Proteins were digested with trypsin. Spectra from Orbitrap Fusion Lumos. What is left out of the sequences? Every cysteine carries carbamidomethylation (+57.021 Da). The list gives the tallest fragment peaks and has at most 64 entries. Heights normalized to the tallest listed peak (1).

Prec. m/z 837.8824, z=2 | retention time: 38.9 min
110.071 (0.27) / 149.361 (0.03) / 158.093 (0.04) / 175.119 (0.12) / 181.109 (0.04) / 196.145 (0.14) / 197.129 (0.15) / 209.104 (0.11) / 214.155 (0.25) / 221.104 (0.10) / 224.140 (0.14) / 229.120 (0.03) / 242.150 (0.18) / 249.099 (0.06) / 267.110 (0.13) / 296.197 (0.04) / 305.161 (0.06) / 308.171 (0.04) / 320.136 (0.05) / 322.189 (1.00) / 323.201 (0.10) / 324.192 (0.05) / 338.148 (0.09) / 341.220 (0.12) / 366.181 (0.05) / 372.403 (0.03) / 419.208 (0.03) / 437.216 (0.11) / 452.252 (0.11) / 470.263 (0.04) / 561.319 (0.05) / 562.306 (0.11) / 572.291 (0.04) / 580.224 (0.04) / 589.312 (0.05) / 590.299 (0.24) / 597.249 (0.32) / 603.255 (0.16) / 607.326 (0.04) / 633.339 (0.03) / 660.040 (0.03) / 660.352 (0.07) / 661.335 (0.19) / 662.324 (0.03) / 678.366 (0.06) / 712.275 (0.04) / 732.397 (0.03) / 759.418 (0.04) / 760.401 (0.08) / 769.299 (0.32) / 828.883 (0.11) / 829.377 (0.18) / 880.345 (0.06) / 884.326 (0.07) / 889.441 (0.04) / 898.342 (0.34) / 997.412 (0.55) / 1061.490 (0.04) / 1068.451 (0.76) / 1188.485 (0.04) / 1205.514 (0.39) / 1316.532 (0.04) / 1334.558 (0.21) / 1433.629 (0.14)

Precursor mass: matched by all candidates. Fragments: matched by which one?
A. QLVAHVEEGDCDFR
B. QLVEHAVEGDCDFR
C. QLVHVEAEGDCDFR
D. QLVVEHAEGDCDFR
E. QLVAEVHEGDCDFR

B
Matched ions (b and y): 11 for A, 18 for B, 11 for C, 11 for D and 11 for E.

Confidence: 99%
Ions assigned: imm. H at 110.071, y1-NH3 at 158.093, y1 at 175.119, int HA-CO at 181.109, int HA at 209.104, a2 at 214.155, b2-H2O at 224.140, int VE at 229.120, b2 at 242.150, int EH-H2O at 249.099, int EH at 267.110, y2-NH3 at 305.161, int HAV at 308.171, int EHA-H2O at 320.136, y2 at 322.189, b3-NH3 at 324.192, int EHA at 338.148, b3 at 341.220, int VEH at 366.181, y3-H2O at 419.208, y3 at 437.216, b4-H2O at 452.252, b4 at 470.263, y4-NH3 at 580.224, b5-H2O at 589.312, b5-NH3 at 590.299, y4 at 597.249, y10++ at 603.255, b5 at 607.326, b6-H2O at 660.352, b6-NH3 at 661.335, b6 at 678.366, y5 at 712.275, b7-H2O at 759.418, b7-NH3 at 760.401, y6 at 769.299, p-H2O++ at 828.883, p-NH3++ at 829.377, y7-H2O at 880.345, b8-NH3 at 889.441, y7 at 898.342, y8 at 997.412, b10-NH3 at 1061.490, y9 at 1068.451, y10-NH3 at 1188.485, y10 at 1205.514, y11-H2O at 1316.532, y11 at 1334.558, y12 at 1433.629